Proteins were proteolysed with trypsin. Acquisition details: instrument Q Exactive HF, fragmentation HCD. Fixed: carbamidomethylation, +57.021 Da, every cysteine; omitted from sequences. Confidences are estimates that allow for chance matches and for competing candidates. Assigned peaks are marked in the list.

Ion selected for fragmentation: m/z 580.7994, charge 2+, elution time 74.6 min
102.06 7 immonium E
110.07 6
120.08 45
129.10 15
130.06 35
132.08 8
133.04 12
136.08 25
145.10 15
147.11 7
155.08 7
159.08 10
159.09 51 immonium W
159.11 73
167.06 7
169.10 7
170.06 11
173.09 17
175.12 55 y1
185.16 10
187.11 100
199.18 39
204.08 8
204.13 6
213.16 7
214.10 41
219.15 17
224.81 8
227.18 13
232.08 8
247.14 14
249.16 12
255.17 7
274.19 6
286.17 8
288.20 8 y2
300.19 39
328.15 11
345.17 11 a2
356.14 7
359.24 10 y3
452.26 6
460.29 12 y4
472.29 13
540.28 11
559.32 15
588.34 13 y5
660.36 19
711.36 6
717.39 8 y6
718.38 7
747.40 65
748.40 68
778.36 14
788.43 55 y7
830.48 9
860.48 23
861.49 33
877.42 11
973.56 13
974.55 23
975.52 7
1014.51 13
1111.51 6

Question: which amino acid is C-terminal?
R, that is, arginine.

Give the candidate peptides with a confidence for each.
WWAEQTAIR
Conf.: confident, 99%

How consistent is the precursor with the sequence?
The calculated m/z comes out at 580.7960, for an error of +5.9 ppm.

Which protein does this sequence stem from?
Flagellar protofilament ribbon protein (RIB43a, Q9M6B0), residues 152 to 160 (other genes whose proteins hold it: 1).

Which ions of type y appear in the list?
y1, y2, y3, y4, y5, y6 and y7.